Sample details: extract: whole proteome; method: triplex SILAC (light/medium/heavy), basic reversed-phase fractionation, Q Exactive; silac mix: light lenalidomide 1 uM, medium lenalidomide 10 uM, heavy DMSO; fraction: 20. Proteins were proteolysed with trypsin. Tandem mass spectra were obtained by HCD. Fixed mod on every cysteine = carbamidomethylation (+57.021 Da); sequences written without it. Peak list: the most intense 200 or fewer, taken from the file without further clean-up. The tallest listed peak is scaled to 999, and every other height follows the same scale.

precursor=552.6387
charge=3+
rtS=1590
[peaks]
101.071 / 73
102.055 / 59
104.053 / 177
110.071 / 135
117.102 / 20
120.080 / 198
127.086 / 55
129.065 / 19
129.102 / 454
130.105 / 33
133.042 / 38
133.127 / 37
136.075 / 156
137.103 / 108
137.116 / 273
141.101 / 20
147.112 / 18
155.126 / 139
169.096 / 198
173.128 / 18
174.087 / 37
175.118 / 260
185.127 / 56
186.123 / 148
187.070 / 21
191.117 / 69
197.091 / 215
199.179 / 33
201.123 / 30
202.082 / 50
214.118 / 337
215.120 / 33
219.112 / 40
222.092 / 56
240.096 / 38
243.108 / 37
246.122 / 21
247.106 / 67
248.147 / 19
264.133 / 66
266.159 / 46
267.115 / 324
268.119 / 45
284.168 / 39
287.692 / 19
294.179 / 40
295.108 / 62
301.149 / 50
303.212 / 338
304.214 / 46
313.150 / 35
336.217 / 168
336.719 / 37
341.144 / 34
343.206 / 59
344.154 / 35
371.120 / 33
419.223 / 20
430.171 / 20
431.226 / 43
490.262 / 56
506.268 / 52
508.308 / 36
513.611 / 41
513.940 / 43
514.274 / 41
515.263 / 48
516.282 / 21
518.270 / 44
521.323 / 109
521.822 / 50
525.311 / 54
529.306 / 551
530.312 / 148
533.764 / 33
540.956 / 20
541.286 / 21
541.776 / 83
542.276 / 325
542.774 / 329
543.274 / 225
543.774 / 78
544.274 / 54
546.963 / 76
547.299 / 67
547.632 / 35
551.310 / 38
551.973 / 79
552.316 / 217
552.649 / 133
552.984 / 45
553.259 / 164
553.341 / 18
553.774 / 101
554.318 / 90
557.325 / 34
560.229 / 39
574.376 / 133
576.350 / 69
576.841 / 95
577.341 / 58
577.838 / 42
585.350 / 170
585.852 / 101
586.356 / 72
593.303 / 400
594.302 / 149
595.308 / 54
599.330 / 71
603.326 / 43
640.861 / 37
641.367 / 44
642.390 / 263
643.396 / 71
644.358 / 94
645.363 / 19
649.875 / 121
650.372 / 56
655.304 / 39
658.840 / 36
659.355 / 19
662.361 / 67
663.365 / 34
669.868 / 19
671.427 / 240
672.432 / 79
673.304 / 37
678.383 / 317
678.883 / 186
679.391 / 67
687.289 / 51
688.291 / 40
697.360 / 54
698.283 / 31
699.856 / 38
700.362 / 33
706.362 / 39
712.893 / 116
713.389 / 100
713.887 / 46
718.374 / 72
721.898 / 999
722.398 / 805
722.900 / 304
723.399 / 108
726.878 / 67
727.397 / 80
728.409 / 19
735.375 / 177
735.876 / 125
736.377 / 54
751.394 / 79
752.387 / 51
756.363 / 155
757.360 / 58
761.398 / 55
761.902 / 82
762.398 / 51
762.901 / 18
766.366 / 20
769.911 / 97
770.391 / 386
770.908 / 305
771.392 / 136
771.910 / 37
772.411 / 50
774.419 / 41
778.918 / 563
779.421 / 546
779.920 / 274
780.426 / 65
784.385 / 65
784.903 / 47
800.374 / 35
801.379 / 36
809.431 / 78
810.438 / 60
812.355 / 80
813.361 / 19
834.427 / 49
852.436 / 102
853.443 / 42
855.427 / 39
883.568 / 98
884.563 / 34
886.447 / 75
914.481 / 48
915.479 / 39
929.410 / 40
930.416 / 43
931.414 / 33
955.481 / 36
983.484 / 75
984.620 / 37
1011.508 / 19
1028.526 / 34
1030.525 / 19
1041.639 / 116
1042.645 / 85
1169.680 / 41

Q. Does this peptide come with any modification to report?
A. No reportable modification.

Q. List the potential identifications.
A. VNSGEQGTLKLPEKR
Confidence: 99%
Alternative assignments: none

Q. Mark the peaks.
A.
m/z 101.071: Q immonium
m/z 102.055: E immonium
m/z 175.118: y1
m/z 186.123: a2
m/z 197.091: b2-NH3
m/z 214.118: b2
m/z 215.120: b2 13C
m/z 301.149: b3
m/z 303.212: y2
m/z 304.214: y2 13C
m/z 341.144: b4-NH3
m/z 521.323: y9²⁺
m/z 521.822: y9²⁺ 13C
m/z 529.306: y4
m/z 530.312: y4 13C
m/z 546.963: prec-NH3³⁺
m/z 547.299: prec-NH3³⁺ 13C
m/z 547.632: prec-NH3³⁺ 13C2
m/z 576.350: y10-H2O²⁺
m/z 576.841: y10-NH3²⁺
m/z 577.341: y10-NH3²⁺ 13C
m/z 577.838: y10-NH3²⁺ 13C2
m/z 585.350: y10²⁺
m/z 585.852: y10²⁺ 13C
m/z 586.356: y10²⁺ 13C2
m/z 640.861: y11-H2O²⁺
m/z 641.367: y11-H2O²⁺ 13C
m/z 642.390: y5
m/z 643.396: y5 13C
m/z 649.875: y11²⁺
m/z 650.372: y11²⁺ 13C
m/z 669.868: y12-NH3²⁺
m/z 678.383: y12²⁺
m/z 678.883: y12²⁺ 13C
m/z 679.391: y12²⁺ 13C2
m/z 712.893: y13-H2O²⁺
m/z 713.389: y13-H2O²⁺ 13C
m/z 713.887: y13-H2O²⁺ 13C2
m/z 721.898: y13²⁺
m/z 722.398: y13²⁺ 13C
m/z 722.900: y13²⁺ 13C2
m/z 723.399: y13²⁺ 13C3
m/z 769.911: y14-H2O²⁺
m/z 778.918: y14²⁺
m/z 779.421: y14²⁺ 13C
m/z 779.920: y14²⁺ 13C2
m/z 780.426: y14²⁺ 13C3
m/z 883.568: y7
m/z 984.620: y8
m/z 1041.639: y9
m/z 1042.645: y9 13C